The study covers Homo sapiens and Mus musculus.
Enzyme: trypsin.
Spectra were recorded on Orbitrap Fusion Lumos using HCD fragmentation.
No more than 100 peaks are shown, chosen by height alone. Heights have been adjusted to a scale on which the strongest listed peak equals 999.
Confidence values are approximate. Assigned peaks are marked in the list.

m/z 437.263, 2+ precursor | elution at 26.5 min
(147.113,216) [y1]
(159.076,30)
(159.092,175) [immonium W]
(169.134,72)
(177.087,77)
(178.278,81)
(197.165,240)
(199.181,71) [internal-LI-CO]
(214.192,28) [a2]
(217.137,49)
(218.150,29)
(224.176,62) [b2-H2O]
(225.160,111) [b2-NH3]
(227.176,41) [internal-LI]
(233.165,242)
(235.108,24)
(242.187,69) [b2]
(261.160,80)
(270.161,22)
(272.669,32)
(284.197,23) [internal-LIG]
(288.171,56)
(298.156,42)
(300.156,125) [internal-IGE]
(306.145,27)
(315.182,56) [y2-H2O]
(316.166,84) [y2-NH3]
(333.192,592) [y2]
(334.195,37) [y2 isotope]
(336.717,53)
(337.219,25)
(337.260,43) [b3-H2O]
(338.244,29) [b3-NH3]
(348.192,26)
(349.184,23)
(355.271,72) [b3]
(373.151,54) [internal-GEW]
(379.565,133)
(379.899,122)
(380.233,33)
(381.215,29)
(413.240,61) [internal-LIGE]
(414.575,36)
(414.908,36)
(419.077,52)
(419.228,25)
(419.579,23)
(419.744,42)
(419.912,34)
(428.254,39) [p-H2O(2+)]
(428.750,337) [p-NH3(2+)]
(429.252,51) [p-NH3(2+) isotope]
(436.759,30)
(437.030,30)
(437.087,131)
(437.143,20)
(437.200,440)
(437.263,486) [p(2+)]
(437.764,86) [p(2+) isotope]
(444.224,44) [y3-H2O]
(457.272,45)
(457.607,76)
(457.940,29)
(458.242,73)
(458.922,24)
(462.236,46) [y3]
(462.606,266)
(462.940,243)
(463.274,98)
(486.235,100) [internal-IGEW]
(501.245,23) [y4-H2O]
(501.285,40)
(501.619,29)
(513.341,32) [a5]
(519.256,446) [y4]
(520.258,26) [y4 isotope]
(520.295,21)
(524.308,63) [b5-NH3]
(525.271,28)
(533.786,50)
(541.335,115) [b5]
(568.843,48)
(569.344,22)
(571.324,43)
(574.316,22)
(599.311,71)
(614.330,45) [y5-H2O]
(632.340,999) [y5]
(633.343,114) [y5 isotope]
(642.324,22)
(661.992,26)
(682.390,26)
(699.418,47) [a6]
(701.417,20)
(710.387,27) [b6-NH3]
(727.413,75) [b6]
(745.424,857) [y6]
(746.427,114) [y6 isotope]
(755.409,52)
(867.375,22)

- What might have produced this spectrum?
  KLIGEWK
Estimated confidence: confident

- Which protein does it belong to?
  Mediator of RNA polymerase II transcription subunit 13 (MED13, Q9UHV7, Homo sapiens), residues 231 to 237; it is shared, with other genes numbering 1.

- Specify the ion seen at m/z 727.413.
  It is b6 at m/z 727.413: the first 6 residues (KLIGEW), charge 1+.

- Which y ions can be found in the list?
  y1, y2, y3, y4, y5 and y6.